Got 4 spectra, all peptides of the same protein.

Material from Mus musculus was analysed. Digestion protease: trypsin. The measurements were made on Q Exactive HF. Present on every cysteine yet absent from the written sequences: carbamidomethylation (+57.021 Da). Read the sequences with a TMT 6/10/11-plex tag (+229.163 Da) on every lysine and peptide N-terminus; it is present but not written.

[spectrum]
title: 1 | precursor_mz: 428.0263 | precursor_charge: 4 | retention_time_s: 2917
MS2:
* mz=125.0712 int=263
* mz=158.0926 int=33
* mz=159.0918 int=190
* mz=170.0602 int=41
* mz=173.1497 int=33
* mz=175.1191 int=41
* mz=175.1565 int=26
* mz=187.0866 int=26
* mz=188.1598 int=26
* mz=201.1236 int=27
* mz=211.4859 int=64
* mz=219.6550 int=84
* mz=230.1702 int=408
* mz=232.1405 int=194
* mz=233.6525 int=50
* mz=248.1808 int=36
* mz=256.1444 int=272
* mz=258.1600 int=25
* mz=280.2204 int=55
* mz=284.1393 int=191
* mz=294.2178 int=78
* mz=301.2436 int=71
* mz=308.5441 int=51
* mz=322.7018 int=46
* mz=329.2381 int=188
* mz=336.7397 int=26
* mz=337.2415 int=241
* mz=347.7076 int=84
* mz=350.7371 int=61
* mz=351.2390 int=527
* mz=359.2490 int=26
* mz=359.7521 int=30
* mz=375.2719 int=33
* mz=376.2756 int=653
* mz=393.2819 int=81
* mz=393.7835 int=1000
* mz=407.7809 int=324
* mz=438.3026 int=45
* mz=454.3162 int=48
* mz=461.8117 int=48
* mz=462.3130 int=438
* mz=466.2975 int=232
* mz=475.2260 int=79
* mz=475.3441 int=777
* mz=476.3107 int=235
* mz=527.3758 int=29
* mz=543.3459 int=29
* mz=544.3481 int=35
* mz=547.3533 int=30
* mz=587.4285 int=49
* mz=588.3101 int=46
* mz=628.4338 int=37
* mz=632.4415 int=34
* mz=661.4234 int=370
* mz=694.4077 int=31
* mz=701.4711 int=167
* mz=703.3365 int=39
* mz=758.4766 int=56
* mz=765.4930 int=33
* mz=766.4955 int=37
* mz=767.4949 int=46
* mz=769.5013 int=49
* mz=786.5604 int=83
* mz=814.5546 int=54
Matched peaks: y2+ (475.34) | y1+ (376.28) | b2++ (351.24) | tag ion (230.17) | y3+ (661.42) | b3++ (407.78) | int. PW-CO (256.14) | b4++ (476.31) | int. PW (284.14) | imm(W) (159.09) | b2+ (701.47) | a3+ (786.56) | b1++ (294.22) | y4+ (758.48) | b3+ (814.55) | b1+ (587.43) | y3-NH3++ (322.70) | y1-NH3+ (359.25)
Top hit: KNIHPWVK
ID confidence: secure
Other possibilities: n/a

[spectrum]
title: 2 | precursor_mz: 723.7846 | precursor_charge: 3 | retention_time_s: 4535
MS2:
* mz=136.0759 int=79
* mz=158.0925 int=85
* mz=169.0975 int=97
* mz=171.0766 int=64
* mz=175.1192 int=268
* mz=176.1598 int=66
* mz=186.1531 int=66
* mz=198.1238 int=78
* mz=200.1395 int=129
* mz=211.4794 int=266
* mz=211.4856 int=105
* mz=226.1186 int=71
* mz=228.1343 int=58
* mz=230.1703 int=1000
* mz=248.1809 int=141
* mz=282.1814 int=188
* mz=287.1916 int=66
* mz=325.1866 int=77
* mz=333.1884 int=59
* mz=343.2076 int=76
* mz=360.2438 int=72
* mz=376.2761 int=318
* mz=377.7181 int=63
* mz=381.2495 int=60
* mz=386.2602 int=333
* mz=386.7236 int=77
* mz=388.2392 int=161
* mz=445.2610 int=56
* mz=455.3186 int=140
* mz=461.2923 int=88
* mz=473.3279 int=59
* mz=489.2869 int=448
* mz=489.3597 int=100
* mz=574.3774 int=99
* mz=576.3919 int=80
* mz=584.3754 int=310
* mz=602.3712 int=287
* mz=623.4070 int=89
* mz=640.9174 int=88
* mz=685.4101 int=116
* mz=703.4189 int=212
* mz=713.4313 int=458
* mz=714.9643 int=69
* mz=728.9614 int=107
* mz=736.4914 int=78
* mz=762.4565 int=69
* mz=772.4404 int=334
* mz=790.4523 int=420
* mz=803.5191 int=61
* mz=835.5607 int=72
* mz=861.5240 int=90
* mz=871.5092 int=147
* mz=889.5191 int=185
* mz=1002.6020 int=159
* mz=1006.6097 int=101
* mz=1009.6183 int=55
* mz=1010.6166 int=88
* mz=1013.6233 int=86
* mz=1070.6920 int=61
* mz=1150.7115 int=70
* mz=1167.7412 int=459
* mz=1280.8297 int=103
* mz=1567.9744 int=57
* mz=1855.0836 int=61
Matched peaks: tag ion (230.17) | y9+ (1167.74) | y7+ (713.43) | b3+ (489.29) | b6+ (790.45) | b6-H2O+ (772.44) | y9++ (584.38) | b4+ (602.37) | y1+ (175.12) | b5+ (703.42) | int. PAL (282.18) | b7+ (889.52) | b2+ (388.24) | b8+ (1002.60) | b7-H2O+ (871.51) | int. PK (455.32) | b5-H2O+ (685.41) | b10++ (728.96) | y10+ (1280.83) | a4+ (574.38) | int. PA (169.10) | a7+ (861.52) | int. PKPA (623.41) | a3+ (461.29) | y10++ (640.92) | y1-NH3+ (158.09) | int. PKPAL (736.49) | int. PKPALV (835.56) | a2+ (360.24) | y9-NH3+ (1150.71) | a6+ (762.46) | b1+ (287.19) | y8+ (1070.69) | int. PALV (381.25) | y3+ (333.19) | y13+ (1567.97)
Top hit: GTTITSVLPKPALVASR
ID confidence: secure
Other possibilities: n/a

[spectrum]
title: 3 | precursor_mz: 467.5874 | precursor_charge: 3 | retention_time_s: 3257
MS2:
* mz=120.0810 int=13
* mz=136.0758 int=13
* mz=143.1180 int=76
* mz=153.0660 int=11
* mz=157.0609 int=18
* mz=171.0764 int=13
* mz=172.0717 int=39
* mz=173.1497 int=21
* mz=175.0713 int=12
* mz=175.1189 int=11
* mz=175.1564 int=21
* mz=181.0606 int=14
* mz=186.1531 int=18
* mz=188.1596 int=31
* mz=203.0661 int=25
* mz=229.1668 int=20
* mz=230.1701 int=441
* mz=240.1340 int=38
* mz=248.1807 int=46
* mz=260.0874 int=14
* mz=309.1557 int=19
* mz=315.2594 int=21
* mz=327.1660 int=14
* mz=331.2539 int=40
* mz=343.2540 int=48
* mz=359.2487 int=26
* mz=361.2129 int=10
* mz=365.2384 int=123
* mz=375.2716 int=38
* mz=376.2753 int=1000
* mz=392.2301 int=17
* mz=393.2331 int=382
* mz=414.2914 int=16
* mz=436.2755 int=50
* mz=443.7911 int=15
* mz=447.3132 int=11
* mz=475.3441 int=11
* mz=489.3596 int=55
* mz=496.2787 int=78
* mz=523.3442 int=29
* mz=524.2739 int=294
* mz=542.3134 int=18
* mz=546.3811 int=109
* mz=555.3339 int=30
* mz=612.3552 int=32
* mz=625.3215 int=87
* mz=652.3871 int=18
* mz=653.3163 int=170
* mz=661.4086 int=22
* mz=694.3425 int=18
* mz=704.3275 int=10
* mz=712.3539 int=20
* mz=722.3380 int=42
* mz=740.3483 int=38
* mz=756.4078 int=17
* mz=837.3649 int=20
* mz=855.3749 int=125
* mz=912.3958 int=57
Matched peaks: y1+ (376.28) | tag ion (230.17) | b1+ (393.23) | b2+ (524.27) | b3+ (653.32) | b5+ (855.37) | a1+ (365.24) | y3+ (546.38) | a3+ (625.32) | a2+ (496.28) | b6+ (912.40) | y2+ (489.36) | b4-H2O+ (722.34) | b4+ (740.35) | y1-NH3+ (359.25) | int. SD (203.07) | y4+ (661.41) | b5-H2O+ (837.36) | a4+ (712.35) | int. SDG (260.09) | imm(Y) (136.08) | int. SD-CO (175.07)
Top hit: YMESDGIK
ID confidence: secure
Other possibilities: n/a

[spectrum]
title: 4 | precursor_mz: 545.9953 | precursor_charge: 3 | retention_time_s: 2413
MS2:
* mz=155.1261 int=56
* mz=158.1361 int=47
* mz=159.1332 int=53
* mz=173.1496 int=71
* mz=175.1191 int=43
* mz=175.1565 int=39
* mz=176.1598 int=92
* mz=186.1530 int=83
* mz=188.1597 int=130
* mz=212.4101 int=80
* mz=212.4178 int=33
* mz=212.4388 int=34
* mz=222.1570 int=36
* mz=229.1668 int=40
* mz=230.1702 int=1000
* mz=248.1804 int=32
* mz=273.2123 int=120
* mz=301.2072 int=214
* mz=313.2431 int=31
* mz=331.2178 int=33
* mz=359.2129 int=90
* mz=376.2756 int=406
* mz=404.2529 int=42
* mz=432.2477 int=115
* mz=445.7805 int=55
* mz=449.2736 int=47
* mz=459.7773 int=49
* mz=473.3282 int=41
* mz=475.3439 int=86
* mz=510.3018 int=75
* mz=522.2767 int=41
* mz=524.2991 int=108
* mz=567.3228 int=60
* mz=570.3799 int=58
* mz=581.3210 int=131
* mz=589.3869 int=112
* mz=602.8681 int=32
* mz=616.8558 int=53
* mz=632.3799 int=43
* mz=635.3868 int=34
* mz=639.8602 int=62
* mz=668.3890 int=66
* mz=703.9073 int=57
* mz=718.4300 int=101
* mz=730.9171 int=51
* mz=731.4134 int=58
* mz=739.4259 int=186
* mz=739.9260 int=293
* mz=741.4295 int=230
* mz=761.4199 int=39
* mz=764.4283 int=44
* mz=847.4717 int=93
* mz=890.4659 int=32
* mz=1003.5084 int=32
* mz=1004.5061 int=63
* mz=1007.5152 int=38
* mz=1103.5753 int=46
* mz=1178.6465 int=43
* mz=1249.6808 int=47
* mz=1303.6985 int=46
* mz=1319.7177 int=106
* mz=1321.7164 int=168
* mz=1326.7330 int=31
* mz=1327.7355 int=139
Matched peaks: tag ion (230.17) | y1+ (376.28) | b1+ (301.21) | b6++ (581.32) | a1+ (273.21) | b2+ (432.25) | y3+ (589.39) | b5++ (524.30) | y4+ (718.43) | y5+ (847.47) | y2+ (475.34) | y7++ (668.39) | b4++ (459.78) | a2+ (404.25) | y6++ (602.87)
Top hit: AMKEENVK
ID confidence: secure
Other possibilities: n/a

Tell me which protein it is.
Carbamoyl-phosphate synthase [ammonia], mitochondrial (Cps1, Q8C196).

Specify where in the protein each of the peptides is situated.
YMESDGIK (120-127), GTTITSVLPKPALVASR (403-419), AMKEENVK (451-458), KNIHPWVK (935-942).

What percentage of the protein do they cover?
A total of 41 of 1500 residues (3%).